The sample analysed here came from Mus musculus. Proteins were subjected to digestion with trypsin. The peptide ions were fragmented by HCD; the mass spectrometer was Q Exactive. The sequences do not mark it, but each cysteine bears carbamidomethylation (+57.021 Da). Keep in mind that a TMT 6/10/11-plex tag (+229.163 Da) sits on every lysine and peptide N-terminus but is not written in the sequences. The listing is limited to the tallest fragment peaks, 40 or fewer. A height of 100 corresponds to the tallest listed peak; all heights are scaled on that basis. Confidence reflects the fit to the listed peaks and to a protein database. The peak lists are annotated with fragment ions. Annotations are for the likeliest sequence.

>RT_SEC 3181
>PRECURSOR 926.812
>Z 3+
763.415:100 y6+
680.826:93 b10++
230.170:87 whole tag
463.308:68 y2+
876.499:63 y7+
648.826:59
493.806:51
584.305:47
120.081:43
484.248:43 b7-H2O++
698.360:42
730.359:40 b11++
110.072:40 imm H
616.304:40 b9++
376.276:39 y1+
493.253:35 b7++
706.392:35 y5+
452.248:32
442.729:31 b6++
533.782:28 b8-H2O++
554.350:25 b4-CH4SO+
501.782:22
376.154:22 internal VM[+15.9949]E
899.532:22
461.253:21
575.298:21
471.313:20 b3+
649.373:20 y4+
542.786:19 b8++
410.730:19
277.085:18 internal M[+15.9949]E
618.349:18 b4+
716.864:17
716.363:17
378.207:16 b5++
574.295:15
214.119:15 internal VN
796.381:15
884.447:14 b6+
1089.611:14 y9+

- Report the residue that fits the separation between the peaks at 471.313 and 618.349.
  The peaks are 147.036 apart, matching methionine (M) with oxidation with residue mass 147.035.

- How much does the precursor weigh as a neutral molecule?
  It comes to 2777.414 Da, via (m/z − 1.00728) × 3.

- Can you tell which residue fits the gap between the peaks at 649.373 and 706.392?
  It works out to 57.019, which fits glycine (G) (residue mass 57.021).

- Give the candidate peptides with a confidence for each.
  1. ALGM[+15.9949]HETVM[+15.9949]EVMVNVLGGGESK: 99%

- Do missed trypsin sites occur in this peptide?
  None were missed.